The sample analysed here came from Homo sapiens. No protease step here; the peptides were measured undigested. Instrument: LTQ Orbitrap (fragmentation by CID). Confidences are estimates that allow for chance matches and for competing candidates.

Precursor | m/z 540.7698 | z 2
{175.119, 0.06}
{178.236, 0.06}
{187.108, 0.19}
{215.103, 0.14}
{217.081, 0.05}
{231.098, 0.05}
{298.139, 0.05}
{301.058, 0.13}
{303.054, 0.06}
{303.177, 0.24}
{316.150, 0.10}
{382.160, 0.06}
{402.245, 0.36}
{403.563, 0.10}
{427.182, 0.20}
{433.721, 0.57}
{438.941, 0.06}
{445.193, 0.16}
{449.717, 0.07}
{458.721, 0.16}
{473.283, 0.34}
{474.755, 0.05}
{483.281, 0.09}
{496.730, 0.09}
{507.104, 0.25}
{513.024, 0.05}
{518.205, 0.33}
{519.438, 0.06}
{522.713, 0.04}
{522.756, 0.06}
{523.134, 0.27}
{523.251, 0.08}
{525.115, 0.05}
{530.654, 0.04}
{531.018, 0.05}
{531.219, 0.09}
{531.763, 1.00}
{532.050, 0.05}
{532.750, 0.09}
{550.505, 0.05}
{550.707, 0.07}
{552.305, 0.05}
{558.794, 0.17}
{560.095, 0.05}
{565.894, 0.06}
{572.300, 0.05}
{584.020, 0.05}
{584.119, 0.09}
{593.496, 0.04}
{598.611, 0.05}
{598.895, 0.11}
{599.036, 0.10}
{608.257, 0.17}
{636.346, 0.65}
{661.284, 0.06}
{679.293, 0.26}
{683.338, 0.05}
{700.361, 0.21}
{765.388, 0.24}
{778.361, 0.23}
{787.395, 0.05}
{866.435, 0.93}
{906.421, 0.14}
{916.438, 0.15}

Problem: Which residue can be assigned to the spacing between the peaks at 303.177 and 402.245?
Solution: Subtraction gives 99.068, which matches the residue mass of valine (V) (99.068).

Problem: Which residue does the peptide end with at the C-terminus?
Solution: Arginine, written R.

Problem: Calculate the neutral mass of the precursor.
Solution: That works out to 1079.525 Da: (m/z − 1.00728) × 2.

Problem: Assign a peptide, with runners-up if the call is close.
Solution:
1. DVTEYAVQR (prob. 99%)

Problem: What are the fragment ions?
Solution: 175.119: y1; 187.108: a2; 215.103: b2; 231.098: internal-TE; 298.139: b3-18; 303.177: y2; 316.150: b3; 402.245: y3; 427.182: b4-18; 433.721: y7^2; 445.193: b4; 473.283: y4; 531.763: p-18^2; 608.257: b5; 636.346: y5; 661.284: b6-18; 679.293: b6; 765.388: y6; 778.361: b7; 866.435: y7; 906.421: b8

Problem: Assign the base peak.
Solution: At m/z 531.763 the ion is p-18^2, which denotes the whole peptide after loss of water.

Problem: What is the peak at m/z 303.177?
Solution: Ion: y2. m/z: 303.177. Corresponds to the last 2 residues (QR), charge 1+.

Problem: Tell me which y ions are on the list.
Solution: y1, y2, y3, y4, y5, y6 and y7.